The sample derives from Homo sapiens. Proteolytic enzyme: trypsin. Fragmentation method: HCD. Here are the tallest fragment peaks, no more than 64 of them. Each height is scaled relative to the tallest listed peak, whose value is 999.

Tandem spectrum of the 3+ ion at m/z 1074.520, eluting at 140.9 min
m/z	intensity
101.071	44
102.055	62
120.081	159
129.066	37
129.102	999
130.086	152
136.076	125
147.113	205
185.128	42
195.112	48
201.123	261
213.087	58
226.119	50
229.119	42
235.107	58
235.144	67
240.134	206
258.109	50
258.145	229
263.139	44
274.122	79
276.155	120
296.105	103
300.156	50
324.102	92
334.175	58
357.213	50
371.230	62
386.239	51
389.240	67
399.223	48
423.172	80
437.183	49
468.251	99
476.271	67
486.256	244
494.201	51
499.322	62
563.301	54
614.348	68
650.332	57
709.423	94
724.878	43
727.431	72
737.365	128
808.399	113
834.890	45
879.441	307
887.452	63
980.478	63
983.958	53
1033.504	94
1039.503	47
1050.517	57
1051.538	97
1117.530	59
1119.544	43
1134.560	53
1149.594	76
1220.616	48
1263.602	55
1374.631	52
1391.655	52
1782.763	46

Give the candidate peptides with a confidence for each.
  DIKEKLC[Carbamidomethyl]YVALDFEQEMAMVASSSSLEK 0.99

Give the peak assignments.
147.113 → y1 +K
276.155 → y2 +E
389.240 → y3 +L
476.271 → y4 +S
563.301 → y5 +S
650.332 → y6 +S
737.365 → y7 +S
808.399 → y8 +A
229.119 → b2 +DI
357.213 → b3 +K
486.256 → b4 +E
614.348 → b5 +K
727.431 → b6 +L
887.452 → b7 +C[Carbamidomethyl]
1050.517 → b8 +Y
1149.594 → b9 +V
1220.616 → b10 +A
724.878 → b12²⁺ +LD
129.102 → y1-H2O
130.086 → y1-NH3
258.145 → y2-H2O
371.230 → y3-H2O
468.251 → b4-H2O
709.423 → b6-H2O
1033.504 → b8-NH3
201.123 → a2
185.128 → internal-AL
235.144 → internal-YV-CO
258.109 → internal-EQ
263.139 → internal-YV
274.122 → internal-LC[Carbamidomethyl]
296.105 → internal-C[Carbamidomethyl]Y-CO
300.156 → internal-ALD
324.102 → internal-C[Carbamidomethyl]Y
334.175 → internal-YVA
386.239 → internal-KEK
399.223 → internal-VALD
437.183 → internal-LC[Carbamidomethyl]Y
494.201 → internal-C[Carbamidomethyl]YVA
499.322 → internal-IKEK
101.071 → immonium Q
102.055 → immonium E
120.081 → immonium F
136.076 → immonium Y

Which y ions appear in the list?
y1, y2, y3, y4, y5, y6, y7 and y8.

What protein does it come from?
POTE ankyrin domain family member J (POTEJ, P0CG39), residues 874 to 901.